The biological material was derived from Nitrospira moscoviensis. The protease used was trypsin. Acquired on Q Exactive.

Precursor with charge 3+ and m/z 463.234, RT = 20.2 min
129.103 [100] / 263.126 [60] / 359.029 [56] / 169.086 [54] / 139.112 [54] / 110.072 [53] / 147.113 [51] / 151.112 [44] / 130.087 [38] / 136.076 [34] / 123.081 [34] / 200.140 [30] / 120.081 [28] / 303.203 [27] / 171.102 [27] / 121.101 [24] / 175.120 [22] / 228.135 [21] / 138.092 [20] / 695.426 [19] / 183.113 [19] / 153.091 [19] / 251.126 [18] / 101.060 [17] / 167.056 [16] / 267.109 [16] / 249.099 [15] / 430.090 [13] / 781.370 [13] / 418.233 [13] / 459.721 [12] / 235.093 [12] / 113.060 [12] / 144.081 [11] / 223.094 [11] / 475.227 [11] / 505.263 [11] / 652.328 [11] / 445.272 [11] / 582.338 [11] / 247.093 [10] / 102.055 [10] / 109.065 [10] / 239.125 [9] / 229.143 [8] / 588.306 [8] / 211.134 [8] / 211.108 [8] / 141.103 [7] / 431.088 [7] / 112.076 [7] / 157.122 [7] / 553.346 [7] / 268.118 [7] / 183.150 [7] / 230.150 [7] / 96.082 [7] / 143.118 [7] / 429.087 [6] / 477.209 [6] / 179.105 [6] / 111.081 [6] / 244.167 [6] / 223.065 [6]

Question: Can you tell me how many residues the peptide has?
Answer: 12 residues.

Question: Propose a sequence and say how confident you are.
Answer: INLEHEFSN[Deamidated]GVK
Est. probability: 99%
Other candidates: -

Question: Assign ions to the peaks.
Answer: y1+ +K at 147.113, y3+ +GV at 303.203, y4+ +N[Deamidated] at 418.233, y5+ +S at 505.263, y6+ +F at 652.328, y7+ +E at 781.370, y8++ +H at 459.721, b2+ +IN at 228.135, y1-H2O+ at 129.103, y1-NH3+ at 130.087, b2-NH3+ at 211.108, a2+ at 200.140, imm. E at 102.055, imm. H at 110.072, imm. F at 120.081

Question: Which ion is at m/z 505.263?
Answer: The ion at m/z 505.263 is y5+, corresponding to the last 5 residues (SNGVK), charge 1+.

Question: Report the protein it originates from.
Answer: TonB-dependent receptor (NITMOv2_1614, A0A0K2GAR6), residues 312 to 323.

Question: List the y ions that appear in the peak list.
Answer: y1, y3, y4, y5, y6, y7 and y8.